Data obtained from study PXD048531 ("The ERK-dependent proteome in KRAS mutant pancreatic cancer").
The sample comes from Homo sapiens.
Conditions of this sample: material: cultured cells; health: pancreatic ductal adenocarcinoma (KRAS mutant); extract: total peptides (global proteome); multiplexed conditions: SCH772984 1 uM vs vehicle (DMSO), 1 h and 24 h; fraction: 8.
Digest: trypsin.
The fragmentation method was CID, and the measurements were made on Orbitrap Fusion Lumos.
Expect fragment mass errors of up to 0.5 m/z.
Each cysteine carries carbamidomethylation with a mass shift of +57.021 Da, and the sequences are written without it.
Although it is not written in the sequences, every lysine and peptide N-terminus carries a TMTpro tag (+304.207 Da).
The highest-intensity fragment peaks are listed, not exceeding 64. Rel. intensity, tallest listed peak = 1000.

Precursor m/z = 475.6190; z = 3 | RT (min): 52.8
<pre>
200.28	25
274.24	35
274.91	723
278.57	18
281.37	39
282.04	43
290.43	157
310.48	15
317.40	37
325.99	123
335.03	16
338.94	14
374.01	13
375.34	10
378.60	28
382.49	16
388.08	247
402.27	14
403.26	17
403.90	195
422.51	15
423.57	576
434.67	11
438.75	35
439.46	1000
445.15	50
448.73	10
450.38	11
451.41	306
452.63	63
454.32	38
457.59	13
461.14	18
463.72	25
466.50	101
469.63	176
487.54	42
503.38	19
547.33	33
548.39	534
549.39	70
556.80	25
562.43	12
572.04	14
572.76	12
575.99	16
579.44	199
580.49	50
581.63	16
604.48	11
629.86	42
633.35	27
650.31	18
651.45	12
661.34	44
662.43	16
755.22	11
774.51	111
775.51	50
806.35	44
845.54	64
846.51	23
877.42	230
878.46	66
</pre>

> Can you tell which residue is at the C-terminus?
K, that is, lysine.

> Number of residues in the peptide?
The peptide has 8 residues.

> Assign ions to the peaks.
{"y1": 451.41, "y2": 548.39, "y2^2": 274.91, "y6^2": 438.75, "b5": 806.35, "b6": 877.42, "b6^2": 439.46, "precursor-H2O^3": 469.63, "b6 iso1": 878.46}

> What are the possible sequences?
LMAEGAPK
How sure: almost certain
Next best: -

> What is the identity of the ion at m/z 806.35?
At m/z 806.35: b5, corresponding to the first 5 residues (LMAEG), charge 1+.

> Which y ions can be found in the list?
y1, y2 and y6.

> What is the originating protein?
Neural cell adhesion molecule L1 (L1CAM, P32004), residues 130 to 137.

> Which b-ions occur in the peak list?
b5 and b6.